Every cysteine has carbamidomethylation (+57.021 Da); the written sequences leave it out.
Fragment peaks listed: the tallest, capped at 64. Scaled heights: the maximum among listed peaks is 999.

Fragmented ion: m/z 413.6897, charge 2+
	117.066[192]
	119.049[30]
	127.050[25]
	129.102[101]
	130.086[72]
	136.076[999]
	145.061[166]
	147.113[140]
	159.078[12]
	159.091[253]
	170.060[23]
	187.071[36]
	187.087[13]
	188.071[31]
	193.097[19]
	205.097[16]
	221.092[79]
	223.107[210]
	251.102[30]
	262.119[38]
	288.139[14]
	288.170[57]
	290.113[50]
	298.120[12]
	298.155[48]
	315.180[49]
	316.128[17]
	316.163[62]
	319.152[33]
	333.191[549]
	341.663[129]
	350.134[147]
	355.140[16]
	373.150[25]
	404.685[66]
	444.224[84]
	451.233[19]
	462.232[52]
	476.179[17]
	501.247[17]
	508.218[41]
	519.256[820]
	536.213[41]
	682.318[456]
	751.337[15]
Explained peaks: 147.11 is y1 +K, 333.19 is y2 +W, 462.23 is y3 +E, 519.26 is y4 +G, 682.32 is y5 +Y, 341.66 is y5++, 145.06 is b2 +GS, 129.10 is y1-H2O, 130.09 is y1-NH3, 315.18 is y2-H2O, 316.16 is y2-NH3, 444.22 is y3-H2O, 501.25 is y4-H2O, 751.34 is y6-H2O, 127.05 is b2-H2O, 290.11 is b3-H2O, 476.18 is b5-H2O, 117.07 is a2, 404.69 is p-H2O++, 159.08 is int(GE-CO), 187.07 is int(GE), 193.10 is int(YG-CO), 221.09 is int(YG), 223.11 is int(SY-CO), 251.10 is int(SY), 298.12 is int(EW-H2O), 316.13 is int(EW), 350.13 is int(YGE), 355.14 is int(GEW-H2O), 373.15 is int(GEW), 536.21 is int(YGEW), 136.08 is Y immonium, 159.09 is W immonium
Matches: {"GSYGEWK": "99%"}
Modifications: none | Elemental formula: C38H51N9O12 | Precursor mass error: -1.1 ppm | Share of listed intensity explained: 93% | Protein: Prolyl 4-hydroxylase subunit alpha-3 (P4HA3, Q7Z4N8) | Location: 213-219 | Neutral mass: 825.365 Da | Residues whose order the peaks leave open: G1-S2

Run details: Sample species: Homo sapiens. Digested with trypsin. The technique used to fragment the peptides was HCD.